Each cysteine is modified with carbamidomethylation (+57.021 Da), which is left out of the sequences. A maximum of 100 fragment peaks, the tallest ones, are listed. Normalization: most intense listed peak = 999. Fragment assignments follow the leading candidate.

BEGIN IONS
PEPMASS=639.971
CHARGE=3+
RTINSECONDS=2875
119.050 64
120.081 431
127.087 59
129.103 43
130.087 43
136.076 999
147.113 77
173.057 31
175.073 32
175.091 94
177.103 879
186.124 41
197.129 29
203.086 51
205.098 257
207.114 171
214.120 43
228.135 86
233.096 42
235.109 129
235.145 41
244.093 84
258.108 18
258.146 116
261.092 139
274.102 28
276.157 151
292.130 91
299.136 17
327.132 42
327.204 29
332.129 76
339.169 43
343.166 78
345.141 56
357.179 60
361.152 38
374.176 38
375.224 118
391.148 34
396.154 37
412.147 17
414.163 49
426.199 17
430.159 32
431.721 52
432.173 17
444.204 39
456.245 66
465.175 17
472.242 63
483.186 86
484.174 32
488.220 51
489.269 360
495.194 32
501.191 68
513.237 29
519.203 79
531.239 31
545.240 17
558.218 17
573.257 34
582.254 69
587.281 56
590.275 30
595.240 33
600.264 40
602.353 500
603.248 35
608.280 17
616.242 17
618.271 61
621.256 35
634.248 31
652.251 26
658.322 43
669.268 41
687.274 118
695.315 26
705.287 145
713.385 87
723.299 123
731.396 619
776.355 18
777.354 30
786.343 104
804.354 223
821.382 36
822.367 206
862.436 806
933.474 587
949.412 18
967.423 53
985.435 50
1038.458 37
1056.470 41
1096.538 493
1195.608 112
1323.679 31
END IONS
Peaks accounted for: [(147.113, "y1 +K"), (276.157, "y2 +E"), (375.224, "y3 +V"), (489.269, "y4 +N"), (602.353, "y5 +I"), (731.396, "y6 +E"), (862.436, "y7 +M"), (431.721, "y7(2+)"), (933.474, "y8 +A"), (1096.538, "y9 +Y"), (1195.608, "y10 +V"), (205.098, "b2 +GF"), (292.130, "b3 +S"), (595.240, "b6 +STD"), (723.299, "b8 +GA"), (822.367, "b9 +V"), (985.435, "b10 +Y"), (1056.470, "b11 +A"), (129.103, "y1-18"), (130.087, "y1-17"), (258.146, "y2-18"), (472.242, "y4-17"), (713.385, "y6-18"), (361.152, "b4-18"), (634.248, "b7-18"), (705.287, "b8-18"), (804.354, "b9-18"), (967.423, "b10-18"), (1038.458, "b11-18"), (177.103, "a2"), (173.057, "int. DG"), (175.073, "int. SS"), (175.091, "int. AM-28"), (186.124, "int. NV-28"), (203.086, "int. AM"), (207.114, "int. FS-28"), (214.120, "int. NV"), (228.135, "int. IN"), (233.096, "int. ME-28"), (235.109, "int. FS"), (244.093, "int. DGA"), (261.092, "int. ME"), (274.102, "int. TDG"), (327.204, "int. INV"), (332.129, "int. AME"), (339.169, "int. EIN-18"), (345.141, "int. TDGA"), (357.179, "int. EIN"), (374.176, "int. MEI"), (391.148, "int. SSTD"), (456.245, "int. EINV"), (488.220, "int. MEIN"), (495.194, "int. YAME"), (120.081, "imm. F"), (136.076, "imm. Y")]
Rank 1: GFSSTDGAVYAMEINVEK (secure)
Mods: none; Elemental formula: C83H128N20O30S; Bonds covered: 13 of 17; Precursor neutral mass: 1916.891 Da

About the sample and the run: This one is from Homo sapiens. The experiment used HCD for fragmentation.